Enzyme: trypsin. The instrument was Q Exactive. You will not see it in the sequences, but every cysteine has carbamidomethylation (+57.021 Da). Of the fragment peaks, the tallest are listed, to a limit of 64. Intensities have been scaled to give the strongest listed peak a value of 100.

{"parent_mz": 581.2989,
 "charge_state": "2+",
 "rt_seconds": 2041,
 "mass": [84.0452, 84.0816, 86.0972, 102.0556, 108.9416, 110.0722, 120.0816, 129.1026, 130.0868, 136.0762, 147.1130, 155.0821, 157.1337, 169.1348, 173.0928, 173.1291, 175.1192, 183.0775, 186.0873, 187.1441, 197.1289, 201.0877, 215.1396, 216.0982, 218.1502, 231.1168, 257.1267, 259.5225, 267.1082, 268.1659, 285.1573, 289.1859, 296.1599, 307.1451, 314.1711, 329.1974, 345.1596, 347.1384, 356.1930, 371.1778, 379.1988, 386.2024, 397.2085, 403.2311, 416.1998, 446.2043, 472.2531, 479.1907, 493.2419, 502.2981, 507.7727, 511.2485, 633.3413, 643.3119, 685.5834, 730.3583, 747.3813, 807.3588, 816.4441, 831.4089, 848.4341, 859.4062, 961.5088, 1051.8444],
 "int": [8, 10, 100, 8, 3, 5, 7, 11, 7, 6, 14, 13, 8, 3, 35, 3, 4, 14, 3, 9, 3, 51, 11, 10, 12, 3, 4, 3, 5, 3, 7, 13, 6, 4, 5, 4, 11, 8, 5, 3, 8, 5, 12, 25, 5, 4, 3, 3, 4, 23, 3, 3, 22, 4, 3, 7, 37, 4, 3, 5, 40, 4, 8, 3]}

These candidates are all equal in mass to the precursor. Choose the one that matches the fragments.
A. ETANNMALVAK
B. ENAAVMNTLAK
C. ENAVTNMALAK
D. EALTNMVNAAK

Answer: D (EALTNMVNAAK).

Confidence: firm
Fragment ions: 147.1130 y1 +K, 218.1502 y2 +A, 289.1859 y3 +A, 403.2311 y4 +N, 502.2981 y5 +V, 633.3413 y6 +M, 747.3813 y7 +N, 848.4341 y8 +T, 961.5088 y9 +L, 201.0877 b2 +EA, 314.1711 b3 +L, 129.1026 y1-H2O, 130.0868 y1-NH3, 386.2024 y4-NH3, 730.3583 y7-NH3, 831.4089 y8-NH3, 416.1998 y8-NH3++, 472.2531 y9-H2O++, 507.7727 y10-H2O++, 183.0775 b2-H2O, 296.1599 b3-H2O, 397.2085 b4-H2O, 511.2485 b5-H2O, 102.0556 a1, 173.0928 a2, 186.0873 NA internal, 187.1441 LT-CO internal, 197.1289 LT-H2O internal, 215.1396 LT internal, 216.0982 TN internal, 231.1168 MV internal, 257.1267 NAA internal, 285.1573 VNA internal, 345.1596 NMV internal, 347.1384 TNM internal, 356.1930 VNAA internal, 446.2043 TNMV internal, 84.0452 E-H2O immonium, 84.0816 K-NH3 immonium, 86.0972 L/I immonium